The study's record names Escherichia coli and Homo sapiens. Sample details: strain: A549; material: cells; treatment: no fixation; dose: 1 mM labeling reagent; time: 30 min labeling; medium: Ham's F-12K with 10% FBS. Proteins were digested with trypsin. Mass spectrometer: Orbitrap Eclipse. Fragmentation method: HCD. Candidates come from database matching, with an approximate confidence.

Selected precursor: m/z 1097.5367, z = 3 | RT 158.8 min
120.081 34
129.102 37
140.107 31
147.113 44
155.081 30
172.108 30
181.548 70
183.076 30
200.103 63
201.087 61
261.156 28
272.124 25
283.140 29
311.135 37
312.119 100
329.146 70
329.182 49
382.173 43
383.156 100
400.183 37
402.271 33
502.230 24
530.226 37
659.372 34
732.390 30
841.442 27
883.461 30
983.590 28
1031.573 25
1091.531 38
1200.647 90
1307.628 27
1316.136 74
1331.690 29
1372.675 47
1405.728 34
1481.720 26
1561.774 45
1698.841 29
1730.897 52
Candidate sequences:
- QAEAFLN[Deamidated]NQEYVLAHTEMPTTLEGAEAAIK (45%)
- QAEAFLNN[Deamidated]QEYVLAHTEMPTTLEGAEAAIK (40%)
- something else (15%)
Protein match: Spectrin beta chain, non-erythrocytic 1 (SPTBN1, Q01082) | Taxon: Homo sapiens | Neutral mass: 3289.588 Da
Fragment matches under the best match:
imm F	120.081
y1-H2O	129.102
y1	147.113
a2	172.108
b2-NH3	183.076
b2	200.103
internal-AE	201.087
internal-AEA	272.124
b3-H2O	311.135
b3-NH3	312.119
b3	329.146
b4-H2O	382.173
b4-NH3	383.156
b4	400.183
y4	402.271
b5-NH3	530.226
y7	659.372
parent-H2O 3+	1091.531
y12	1200.647
y24 2+	1316.136
y13	1331.690
y25 2+	1372.675
y27 2+	1481.720
y15	1561.774
y16	1698.841